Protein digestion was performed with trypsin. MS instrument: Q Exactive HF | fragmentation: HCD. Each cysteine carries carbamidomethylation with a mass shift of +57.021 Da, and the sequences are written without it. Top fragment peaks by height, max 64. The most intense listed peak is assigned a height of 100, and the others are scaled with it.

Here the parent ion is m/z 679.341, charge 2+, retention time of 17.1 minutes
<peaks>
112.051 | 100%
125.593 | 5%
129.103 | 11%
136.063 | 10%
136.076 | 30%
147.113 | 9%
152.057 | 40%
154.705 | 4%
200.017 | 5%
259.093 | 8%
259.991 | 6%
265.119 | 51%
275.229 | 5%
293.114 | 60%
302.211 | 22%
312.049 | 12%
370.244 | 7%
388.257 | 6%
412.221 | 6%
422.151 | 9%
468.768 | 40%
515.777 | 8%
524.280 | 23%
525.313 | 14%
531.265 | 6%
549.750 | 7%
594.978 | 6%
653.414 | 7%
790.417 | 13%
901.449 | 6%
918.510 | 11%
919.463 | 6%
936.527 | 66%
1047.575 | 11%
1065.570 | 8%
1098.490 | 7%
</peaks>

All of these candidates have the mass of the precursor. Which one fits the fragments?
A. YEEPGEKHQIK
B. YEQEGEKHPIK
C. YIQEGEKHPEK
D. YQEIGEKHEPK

Result: A, YEEPGEKHQIK. b and y ions matched to peaks: 11 for A, 5 for B, 1 for C and 1 for D.

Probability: 0.99
Fragment annotation:
147.113: y1+
388.257: y3+
525.313: y4+
653.414: y5+
936.527: y8+
468.768: y8++
1065.570: y9+
293.114: b2+
422.151: b3+
1098.490: b9+
549.750: b9++
129.103: y1-H2O+
370.244: y3-H2O+
918.510: y8-H2O+
524.280: y9-H2O++
265.119: a2+
259.093: internal-EE
412.221: internal-PGEK
136.076: immonium Y